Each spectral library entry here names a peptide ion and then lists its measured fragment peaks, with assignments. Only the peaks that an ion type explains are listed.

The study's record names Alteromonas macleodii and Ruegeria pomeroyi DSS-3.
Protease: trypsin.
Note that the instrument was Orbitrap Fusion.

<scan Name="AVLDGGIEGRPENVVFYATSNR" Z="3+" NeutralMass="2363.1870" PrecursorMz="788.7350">
<x>171.112 175.119 201.123 228.134 229.117 230.076 284.196 343.162 477.240 513.270 548.277 711.339 805.405 858.408 869.926 926.468 954.979 955.480 957.477 974.984 983.490 1041.006 1089.039 1097.546 1170.596 1396.677</x>
<rel_int>94 20 20 8 11 7 14 16 19 8 34 45 45 64 49 16 26 34 26 7 99 100 10 64 8 20</rel_int>
<annotation>"b2" "y1" "int(LD-CO)" "int(GGI)" "int(LD)" "int(DGG)" "b3" "int(ENV)" "y4" "b6" "y5" "y6" "y14²⁺" "y7" "y15²⁺" "y16²⁺" "y17²⁺" "y17²⁺ 13C" "y8" "y18-NH3²⁺" "y18²⁺" "y19²⁺" "y20-NH3²⁺" "y20²⁺" "y10" "y12"</annotation>
</scan>
Confidence: 0.99

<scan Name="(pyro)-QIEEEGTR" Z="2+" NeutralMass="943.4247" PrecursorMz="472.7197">
<x>158.092 175.119 197.128 225.122 333.187 444.221 462.231 591.273 702.302 720.319</x>
<rel_int>24 100 66 20 60 17 41 35 13 16</rel_int>
<annotation>"y1-NH3" "y1" "a2" "b2" "y3" "y4-H2O" "y4" "y5" "y6-H2O" "y6"</annotation>
</scan>
Confidence: 0.99

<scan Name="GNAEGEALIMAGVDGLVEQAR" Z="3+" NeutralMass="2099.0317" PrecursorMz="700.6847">
<x>172.071 175.119 243.109 246.155 258.108 314.171 371.192 374.214 503.256 602.325 725.312 772.432 855.413 887.455 1043.556 1114.584 1245.624</x>
<rel_int>48 63 13 26 35 13 14 32 70 100 14 92 27 92 66 54 14</rel_int>
<annotation>"b2" "y1" "b3" "y2" "int(AEG)" "int(EAL)" "int(GEAL)" "y3" "y4" "y5" "b8-NH3" "y7" "b9" "y8" "y10" "y11" "y12"</annotation>
</scan>
Confidence: 0.99

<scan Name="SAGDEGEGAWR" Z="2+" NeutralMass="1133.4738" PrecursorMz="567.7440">
<x>158.093 159.077 159.091 173.056 175.119 187.071 198.087 216.098 217.082 244.093 245.076 284.087 302.098 313.114 331.125 344.172 361.198 432.235 442.158 460.167 472.231 489.257 600.289 618.300 657.312 658.299 675.320 786.352 804.363 901.379 919.391 958.399 976.411 1047.454</x>
<rel_int>7 64 7 16 28 5 5 17 4 11 8 4 9 6 12 11 20 7 3 2 3 67 2 19 4 5 100 14 57 2 23 8 96 3</rel_int>
<annotation>"y1-NH3" "b2" "immonium W" "int(GD)" "y1" "int(EG)" "b3-H2O" "b3" "int(DE-CO)" "int(AGD)" "int(DE)" "int(GDE-H2O)" "int(GDE)" "b4-H2O" "b4" "y2-NH3" "y2" "y3" "b5-H2O" "b5" "y4-NH3" "y4" "y5-H2O" "y5" "y6-H2O" "y6-NH3" "y6" "y7-H2O" "y7" "y8-H2O" "y8" "y9-H2O" "y9" "y10"</annotation>
</scan>
Confidence: 0.99